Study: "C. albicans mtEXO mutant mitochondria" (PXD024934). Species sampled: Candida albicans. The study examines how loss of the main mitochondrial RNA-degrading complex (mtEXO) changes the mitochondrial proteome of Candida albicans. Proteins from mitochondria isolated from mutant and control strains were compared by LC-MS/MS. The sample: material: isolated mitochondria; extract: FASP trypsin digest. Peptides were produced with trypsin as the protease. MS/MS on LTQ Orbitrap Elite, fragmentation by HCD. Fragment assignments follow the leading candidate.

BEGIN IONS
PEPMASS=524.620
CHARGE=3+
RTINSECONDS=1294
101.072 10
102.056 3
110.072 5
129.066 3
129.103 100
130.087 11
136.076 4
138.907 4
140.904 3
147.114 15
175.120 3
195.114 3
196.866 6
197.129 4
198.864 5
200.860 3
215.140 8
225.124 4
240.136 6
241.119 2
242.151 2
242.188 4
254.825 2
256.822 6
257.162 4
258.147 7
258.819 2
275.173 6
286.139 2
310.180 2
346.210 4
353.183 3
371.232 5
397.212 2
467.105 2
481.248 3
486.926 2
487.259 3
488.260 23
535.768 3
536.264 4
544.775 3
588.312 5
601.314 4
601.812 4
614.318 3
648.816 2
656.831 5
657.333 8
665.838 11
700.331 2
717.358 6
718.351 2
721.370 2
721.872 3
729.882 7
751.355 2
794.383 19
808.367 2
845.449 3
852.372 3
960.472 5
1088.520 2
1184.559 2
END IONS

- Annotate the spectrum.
  147.11 [y1 +K]; 275.17 [y2 +Q]; 346.21 [y3 +A]; 588.31 [y5 +NQ]; 717.36 [y6 +E]; 845.45 [y7 +K]; 960.47 [y8 +D]; 544.78 [y9^2 +Q]; 601.31 [y10^2 +L]; 665.84 [y11^2 +E]; 729.88 [y12^2 +K]; 486.93 [y12^3]; 242.19 [b2 +LK]; 371.23 [b3 +E]; 129.10 [y1-H2O]; 130.09 [y1-NH3]; 257.16 [y2-H2O]; 258.15 [y2-NH3]; 700.33 [y6-NH3]; 535.77 [y9-H2O^2]; 536.26 [y9-NH3^2]; 656.83 [y11-H2O^2]; 657.33 [y11-NH3^2]; 721.37 [y12-NH3^2]; 101.07 [Imm-Q]; 102.06 [Imm-E]; 487.26 [y12^3 13C]; 601.81 [y10^2 13C]; 721.87 [y12-NH3^2 13C]

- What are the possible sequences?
  LKELQDKENQAQK, 0.99